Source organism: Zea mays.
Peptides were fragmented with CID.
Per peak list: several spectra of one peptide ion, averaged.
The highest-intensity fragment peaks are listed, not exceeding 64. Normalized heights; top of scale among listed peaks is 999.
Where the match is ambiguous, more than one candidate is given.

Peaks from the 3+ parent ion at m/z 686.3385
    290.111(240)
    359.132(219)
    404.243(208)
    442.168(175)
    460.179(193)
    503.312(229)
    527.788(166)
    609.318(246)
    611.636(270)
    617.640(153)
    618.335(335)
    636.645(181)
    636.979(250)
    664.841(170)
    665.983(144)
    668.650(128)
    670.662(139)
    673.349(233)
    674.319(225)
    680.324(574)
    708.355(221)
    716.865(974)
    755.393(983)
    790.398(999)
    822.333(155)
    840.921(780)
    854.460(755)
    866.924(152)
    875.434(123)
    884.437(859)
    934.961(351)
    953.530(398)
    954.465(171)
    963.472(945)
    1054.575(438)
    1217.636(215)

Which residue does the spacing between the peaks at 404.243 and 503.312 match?
The residue matching the gap of 99.069 is valine (V), residue mass 99.068.

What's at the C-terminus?
Lysine, symbol K.

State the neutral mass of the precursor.
The neutral mass is 2055.994 Da, from (m/z − 1.00728) × 3.

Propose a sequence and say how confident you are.
MGTSTFSQYTVVHDVSVAK - 99%

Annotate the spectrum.
| m/z | ion |
|---|---|
| 290.11 | b3 |
| 359.13 | b4-18 |
| 404.24 | y4 |
| 460.18 | b5-18 |
| 503.31 | y5 |
| 527.79 | y10^2 |
| 609.32 | y11^2 |
| 618.34 | y6 |
| 664.84 | y12-17^2 |
| 673.35 | y12^2 |
| 680.32 | prec-18^3 |
| 708.36 | y13-17^2 |
| 716.87 | y13^2 |
| 755.39 | y7 |
| 790.40 | y14^2 |
| 822.33 | b8-18 |
| 840.92 | y15^2 |
| 854.46 | y8 |
| 875.43 | y16-18^2 |
| 884.44 | y16^2 |
| 934.96 | y17^2 |
| 953.53 | y9 |
| 954.47 | y18-18^2 |
| 963.47 | y18^2 |
| 1054.58 | y10 |
| 1217.64 | y11 |

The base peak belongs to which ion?
That's y14^2 at m/z 790.398, in other words the last 14 residues (FSQYTVVHDVSVAK), charge 2+.

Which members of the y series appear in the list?
y4, y5, y6, y7, y8, y9, y10, y11, y12, y13, y14, y15, y16, y17 and y18.